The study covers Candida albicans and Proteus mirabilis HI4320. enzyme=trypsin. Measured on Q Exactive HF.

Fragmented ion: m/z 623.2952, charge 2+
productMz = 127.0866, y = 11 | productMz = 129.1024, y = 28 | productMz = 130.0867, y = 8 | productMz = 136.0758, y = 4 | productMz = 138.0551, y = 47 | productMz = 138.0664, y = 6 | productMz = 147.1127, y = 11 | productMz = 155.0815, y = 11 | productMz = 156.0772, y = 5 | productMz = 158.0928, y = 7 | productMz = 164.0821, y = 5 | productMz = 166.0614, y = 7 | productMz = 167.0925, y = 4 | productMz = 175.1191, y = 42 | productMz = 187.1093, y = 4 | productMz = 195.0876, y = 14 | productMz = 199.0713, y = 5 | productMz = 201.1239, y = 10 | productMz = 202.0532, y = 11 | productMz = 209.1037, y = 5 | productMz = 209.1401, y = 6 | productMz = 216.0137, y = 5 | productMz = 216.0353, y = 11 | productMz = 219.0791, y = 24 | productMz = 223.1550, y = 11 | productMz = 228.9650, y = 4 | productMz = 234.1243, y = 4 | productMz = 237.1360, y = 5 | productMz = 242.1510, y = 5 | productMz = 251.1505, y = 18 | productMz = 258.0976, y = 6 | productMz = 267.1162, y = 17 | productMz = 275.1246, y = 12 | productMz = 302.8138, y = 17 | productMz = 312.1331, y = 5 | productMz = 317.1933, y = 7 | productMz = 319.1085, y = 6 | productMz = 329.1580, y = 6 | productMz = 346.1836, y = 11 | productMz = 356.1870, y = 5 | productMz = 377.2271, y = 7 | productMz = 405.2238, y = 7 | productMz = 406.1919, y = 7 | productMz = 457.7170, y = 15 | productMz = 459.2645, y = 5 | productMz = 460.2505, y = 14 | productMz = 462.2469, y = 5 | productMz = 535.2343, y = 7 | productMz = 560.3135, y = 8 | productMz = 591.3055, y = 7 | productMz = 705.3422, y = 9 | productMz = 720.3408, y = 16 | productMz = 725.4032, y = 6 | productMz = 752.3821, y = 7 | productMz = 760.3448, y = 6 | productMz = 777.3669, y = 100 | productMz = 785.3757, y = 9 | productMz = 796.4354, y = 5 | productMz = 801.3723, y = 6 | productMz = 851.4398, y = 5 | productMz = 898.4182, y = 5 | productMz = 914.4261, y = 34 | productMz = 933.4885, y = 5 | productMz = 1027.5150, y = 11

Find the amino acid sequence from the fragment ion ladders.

The precursor has m/z 623.2952 and charge 2+, which gives a neutral mass of 1244.576 Da.

y fragments, read from the C-terminus, starting with one water and one proton (19.018):
y1 175.1191: +156.1013 = R
y3 346.1836: +171.0645 = perhaps G + N (order unknown)
y4 459.2645: +113.0809 = L/I
y5 560.3135: +101.0490 = T
y6 720.3408: +160.0273 = C(+57.02)
y7 777.3669: +57.0261 = G
y8 914.4261: +137.0592 = H
y9 1027.5150: +113.0889 = L/I
Taking the last y ion from MH+ leaves 218.07 = perhaps A + M(+15.99), or M + S (order unknown)

Putting the steps together: {218.07}LHGC(+57.02)TL{171.0645}R. This is not a full sequence. Leu and Ile weigh the same, so both are written L.

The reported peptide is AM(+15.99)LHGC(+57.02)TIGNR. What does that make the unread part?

The gap of 218.07 is AM(+15.99), calculated 218.073.
The gap of 171.0645 is GN, calculated 171.064.
Calculated mass 1244.575 Da; observed 1244.576 Da.

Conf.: 99%
Assigned peaks:
175.1191	y1+
346.1836	y3+
459.2645	y4+
560.3135	y5+
720.3408	y6+
777.3669	y7+
914.4261	y8+
457.7170	y8++
1027.5150	y9+
219.0791	b2+
158.0928	y1-NH3+
329.1580	y3-NH3+
760.3448	y7-NH3+
155.0815	b2-CH4SO+
405.2238	b4-CH4SO+
462.2469	b5-CH4SO+
319.1085	int(GC(+57.02)T)